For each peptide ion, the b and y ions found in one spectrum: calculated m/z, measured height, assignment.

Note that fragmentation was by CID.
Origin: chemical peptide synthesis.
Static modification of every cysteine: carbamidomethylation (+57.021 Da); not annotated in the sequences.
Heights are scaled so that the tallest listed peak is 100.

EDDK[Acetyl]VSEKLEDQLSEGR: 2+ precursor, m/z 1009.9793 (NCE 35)
1787.818 [4] "b15"
1659.855 [1] "y14"
1658.776 [1] "b14"
1571.744 [2] "b13"
1489.749 [10] "y13"
1458.659 [2] "b12"
1390.681 [62] "y12"
1330.601 [54] "b11"
1303.649 [14] "y11"
1215.574 [11] "b10"
1174.606 [36] "y10"
1086.531 [18] "b9"
1046.511 [47] "y9"
973.447 [4] "b8"
945.458 [13] "y16(2+)"
933.427 [35] "y8"
887.945 [78] "y15(2+)"
845.352 [5] "b7"
830.431 [73] "y14(2+)"
804.385 [31] "y7"
786.375 [1] "b13(2+)"
745.378 [4] "y13(2+)"
716.310 [2] "b6"
695.844 [6] "y12(2+)"
689.358 [100] "y6"
629.278 [6] "b5"
587.807 [2] "y10(2+)"
561.299 [8] "y5"
530.209 [6] "b4"
448.215 [10] "y4"
361.183 [2] "y3"
360.104 [2] "b3"

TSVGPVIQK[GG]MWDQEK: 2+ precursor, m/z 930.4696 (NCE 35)
1713.827 [5] "b14"
1584.784 [5] "b13"
1572.784 [11] "y12"
1515.762 [9] "y11"
1456.725 [11] "b12"
1418.710 [2] "y10"
1341.698 [13] "b11"
1319.641 [37] "y9"
1206.557 [39] "y8"
1155.619 [15] "b10"
1078.499 [34] "y7"
1024.579 [11] "b9"
879.946 [9] "y14(2+)"
857.417 [6] "b14(2+)"
836.361 [85] "y6"
786.896 [100] "y12(2+)"
782.441 [7] "b8"
758.385 [62] "y11(2+)"
709.858 [2] "y10(2+)"
705.320 [31] "y5"
671.353 [6] "b11(2+)"
660.324 [7] "y9(2+)"
654.382 [9] "b7"
603.782 [1] "y8(2+)"
578.313 [2] "b10(2+)"
541.298 [4] "b6"
519.241 [23] "y4"
404.214 [10] "y3"
345.177 [2] "b4"

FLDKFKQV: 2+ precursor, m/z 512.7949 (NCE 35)
877.514 [8] "y7"
764.430 [100] "y6"
649.403 [40] "y5"
521.308 [13] "y4"
504.282 [77] "b4"
454.255 [3] "b7(2+)"
439.261 [81] "y7(2+)"
390.226 [3] "b6(2+)"
382.719 [34] "y6(2+)"
376.187 [26] "b3"
374.240 [3] "y3"
325.205 [10] "y5(2+)"
261.160 [55] "b2"

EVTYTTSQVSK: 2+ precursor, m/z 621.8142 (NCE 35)
1096.516 [5] "b10"
1014.510 [52] "y9"
1009.484 [10] "b9"
913.463 [30] "y8"
910.415 [4] "b8"
782.357 [2] "b7"
750.399 [100] "y7"
695.325 [3] "b6"
649.352 [57] "y6"
594.277 [41] "b5"
557.293 [2] "y10(2+)"
548.304 [37] "y5"
507.759 [30] "y9(2+)"
493.229 [4] "b4"
461.272 [12] "y4"
457.235 [25] "y8(2+)"
333.213 [9] "y3"
330.166 [5] "b3"
234.145 [14] "y2"
229.118 [9] "b2"

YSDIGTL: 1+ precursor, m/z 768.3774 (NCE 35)
637.283 [100] "b6"
605.314 [4] "y6"
536.235 [48] "b5"
518.282 [19] "y5"
479.214 [46] "b4"
403.255 [8] "y4"
366.130 [44] "b3"
251.103 [3] "b2"
233.150 [1] "y2"

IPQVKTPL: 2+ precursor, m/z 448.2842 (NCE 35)
782.477 [4] "y7"
685.424 [8] "y6"
667.414 [5] "b6"
566.366 [3] "b5"
557.366 [5] "y5"
458.297 [2] "y4"
438.271 [2] "b4"
391.742 [100] "y7(2+)"
382.737 [12] "b7(2+)"
343.216 [4] "y6(2+)"
339.203 [1] "b3"
334.211 [11] "b6(2+)"
330.202 [2] "y3"
229.155 [6] "y2"
211.144 [3] "b2"

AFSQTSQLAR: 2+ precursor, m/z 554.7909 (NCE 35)
934.463 [10] "b9"
890.469 [51] "y8"
863.426 [7] "b8"
803.437 [17] "y7"
750.342 [5] "b7"
675.378 [100] "y6"
574.331 [39] "y5"
535.251 [12] "b5"
519.272 [15] "y9(2+)"
487.299 [10] "y4"
445.738 [32] "y8(2+)"
434.203 [15] "b4"
402.222 [5] "y7(2+)"
359.240 [12] "y3"
306.145 [7] "b3"
246.156 [10] "y2"
219.113 [17] "b2"
175.119 [5] "y1"

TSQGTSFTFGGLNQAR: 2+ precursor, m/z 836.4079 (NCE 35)
1497.697 [8] "b15"
1426.660 [7] "b14"
1355.670 [27] "y13"
1298.601 [14] "b13"
1197.601 [46] "y11"
1184.558 [13] "b12"
1110.569 [35] "y10"
1071.474 [4] "b11"
1014.453 [6] "b10"
963.501 [73] "y9"
957.431 [12] "b9"
862.453 [62] "y8"
810.363 [20] "b8"
785.884 [3] "y15(2+)"
742.368 [52] "y14(2+)"
715.385 [100] "y7"
709.315 [6] "b7"
678.339 [5] "y13(2+)"
658.363 [35] "y6"
601.342 [13] "y5"
599.304 [2] "y11(2+)"
562.247 [2] "b6"
488.258 [36] "y4"
475.215 [7] "b5"
431.730 [1] "y8(2+)"
374.167 [11] "b4"
246.156 [3] "y2"

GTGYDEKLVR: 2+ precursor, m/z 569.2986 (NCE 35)
979.521 [22] "y8"
963.478 [14] "b9"
922.499 [6] "y7"
864.410 [8] "b8"
759.436 [51] "y6"
751.326 [4] "b7"
644.409 [43] "y5"
623.231 [3] "b6"
540.788 [20] "y9(2+)"
515.366 [29] "y4"
494.188 [9] "b5"
490.264 [100] "y8(2+)"
461.753 [22] "y7(2+)"
387.271 [22] "y3"
380.222 [5] "y6(2+)"
379.161 [3] "b4"
322.708 [3] "y5(2+)"
274.187 [10] "y2"
175.119 [9] "y1"